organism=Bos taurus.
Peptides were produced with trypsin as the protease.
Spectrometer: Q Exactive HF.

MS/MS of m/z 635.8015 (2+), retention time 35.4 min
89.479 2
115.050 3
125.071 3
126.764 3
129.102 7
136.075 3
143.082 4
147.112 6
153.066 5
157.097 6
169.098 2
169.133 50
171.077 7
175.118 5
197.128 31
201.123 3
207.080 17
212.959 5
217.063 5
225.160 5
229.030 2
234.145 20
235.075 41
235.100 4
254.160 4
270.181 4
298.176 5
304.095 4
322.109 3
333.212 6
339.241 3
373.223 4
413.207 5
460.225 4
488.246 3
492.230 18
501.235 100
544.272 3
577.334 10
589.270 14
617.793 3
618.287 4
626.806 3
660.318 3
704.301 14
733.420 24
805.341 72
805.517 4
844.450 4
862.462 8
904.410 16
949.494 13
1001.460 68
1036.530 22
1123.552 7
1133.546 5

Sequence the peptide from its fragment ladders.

Precursor (2+) at m/z 635.8015: neutral mass 1269.588 Da.

The y series is read from the C-terminus and starts from water plus a proton (19.018):
y1 147.112: +128.094 = K
y2 234.145: +87.033 = S
y3 333.212: +99.067 = V
y5 577.334: +244.122 = possibly F + P, or L/I + M
y ion 733.420: +156.086 = possibly R, or G + V
y ion 862.462: +129.042 = E
y ion 949.494: +87.032 = S
y ion 1036.530: +87.036 = S
y ion 1123.552: +87.022 = S
Beyond the last y ion, up to the whole peptide (MH+): 147.04 = M(+15.99)

b ions in order from the N-terminus, measured from a proton (1.007):
b2 235.075: +234.068 = possibly M(+15.99) + S
b3 322.109: +87.034 = S

Result: M[Oxidation]SSSE[156.086][244.122]VSK, incomplete where a mass is shown.

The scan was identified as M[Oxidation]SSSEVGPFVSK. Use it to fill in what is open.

VG accounts for the 156.086 gap (calc. 156.090).
PF accounts for the 244.122 gap (calc. 244.121).
Peptide mass: 1269.591 Da (calculated).

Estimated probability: 99%
Identified fragments: 147.112 y1; 234.145 y2; 333.212 y3; 577.334 y5; 733.420 y7; 862.462 y8; 949.494 y9; 1036.530 y10; 1123.552 y11; 235.075 b2; 322.109 b3; 129.102 y1-H2O; 844.450 y8-H2O; 171.077 b2-CH4SO; 217.063 b2-H2O; 304.095 b3-H2O; 207.080 a2; 626.806 prec-H2O^2